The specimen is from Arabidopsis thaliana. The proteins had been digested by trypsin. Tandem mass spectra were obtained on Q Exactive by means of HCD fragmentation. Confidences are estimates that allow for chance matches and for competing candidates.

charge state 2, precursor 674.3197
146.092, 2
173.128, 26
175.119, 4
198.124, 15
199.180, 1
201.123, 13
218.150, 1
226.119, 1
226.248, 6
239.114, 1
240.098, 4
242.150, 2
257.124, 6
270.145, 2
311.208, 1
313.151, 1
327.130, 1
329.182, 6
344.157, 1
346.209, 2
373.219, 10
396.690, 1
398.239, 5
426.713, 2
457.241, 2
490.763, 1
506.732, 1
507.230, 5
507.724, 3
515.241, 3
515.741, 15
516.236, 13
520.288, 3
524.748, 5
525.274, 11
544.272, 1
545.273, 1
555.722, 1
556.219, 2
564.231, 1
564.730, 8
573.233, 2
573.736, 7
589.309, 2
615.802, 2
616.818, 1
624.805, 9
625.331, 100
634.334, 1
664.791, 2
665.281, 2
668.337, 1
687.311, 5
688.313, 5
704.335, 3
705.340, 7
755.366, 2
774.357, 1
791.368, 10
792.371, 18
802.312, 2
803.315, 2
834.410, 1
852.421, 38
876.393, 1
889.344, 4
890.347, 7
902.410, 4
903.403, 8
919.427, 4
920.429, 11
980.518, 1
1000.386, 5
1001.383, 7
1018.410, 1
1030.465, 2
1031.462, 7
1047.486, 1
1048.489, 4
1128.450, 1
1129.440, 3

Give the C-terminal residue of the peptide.
Residue: arginine (R).

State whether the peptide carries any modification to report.
Modified: yes (phosphorylation on S3).

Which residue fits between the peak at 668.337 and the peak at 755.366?
The distance between the peaks is 87.029, which fits the residue mass of serine (S), 87.032.

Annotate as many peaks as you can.
173.128	a2
175.119	y1
201.123	b2
270.145	b3-H3PO4
398.239	b4-H3PO4
426.713	y8^2
490.763	y9^2
525.274	y10-H3PO4^2
625.331	precursor-H3PO4^2
668.337	y6
755.366	y7
834.410	y8-H2O
852.421	y8
980.518	y9

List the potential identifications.
1. SLS[+79.9663]KPSFTSGTR 99%

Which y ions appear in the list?
y1, y6, y7, y8 and y9.